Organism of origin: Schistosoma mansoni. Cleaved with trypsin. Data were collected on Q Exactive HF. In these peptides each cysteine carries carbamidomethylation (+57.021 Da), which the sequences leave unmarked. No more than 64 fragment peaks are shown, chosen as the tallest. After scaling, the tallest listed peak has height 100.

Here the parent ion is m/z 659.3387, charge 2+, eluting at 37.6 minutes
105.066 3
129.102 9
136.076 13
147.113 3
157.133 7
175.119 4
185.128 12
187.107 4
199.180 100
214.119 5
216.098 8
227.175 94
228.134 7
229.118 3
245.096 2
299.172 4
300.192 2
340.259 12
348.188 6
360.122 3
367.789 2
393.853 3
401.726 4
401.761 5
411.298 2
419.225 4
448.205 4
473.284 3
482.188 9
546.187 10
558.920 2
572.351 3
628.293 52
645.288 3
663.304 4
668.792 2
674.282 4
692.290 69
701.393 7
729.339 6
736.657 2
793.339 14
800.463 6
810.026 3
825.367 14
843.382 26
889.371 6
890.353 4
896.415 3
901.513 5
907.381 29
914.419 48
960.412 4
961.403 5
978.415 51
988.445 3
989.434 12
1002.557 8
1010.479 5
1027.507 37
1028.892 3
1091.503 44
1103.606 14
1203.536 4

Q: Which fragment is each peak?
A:
129.102 → y1-18
147.113 → y1
157.133 → int. IA-28
185.128 → int. IA
199.180 → a2
216.098 → int. NT
227.175 → b2
245.096 → int. PM(ox)
299.172 → int. IAN
340.259 → b3
360.122 → int. PM(ox)D
411.298 → b4
448.205 → y4
546.187 → int. PM(ox)DAD
628.293 → y6-64
674.282 → y6-18
692.290 → y6
729.339 → y7-64
793.339 → y7
843.382 → y8-64
889.371 → y8-18
890.353 → y8-17
907.381 → y8
914.419 → y9-64
960.412 → y9-18
978.415 → y9
1027.507 → y10-64
1091.503 → y10

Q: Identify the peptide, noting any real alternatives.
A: ILIANTPM(ox)DADK (99%)

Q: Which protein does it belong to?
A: T-complex protein 1 subunit beta (G4VQK1), residues 189 to 200.

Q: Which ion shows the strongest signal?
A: That peak, m/z 199.180, is a2: the first 2 residues (IL), charge 1+, minus CO.

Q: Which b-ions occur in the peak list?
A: b2, b3 and b4.

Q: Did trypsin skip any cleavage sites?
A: None present.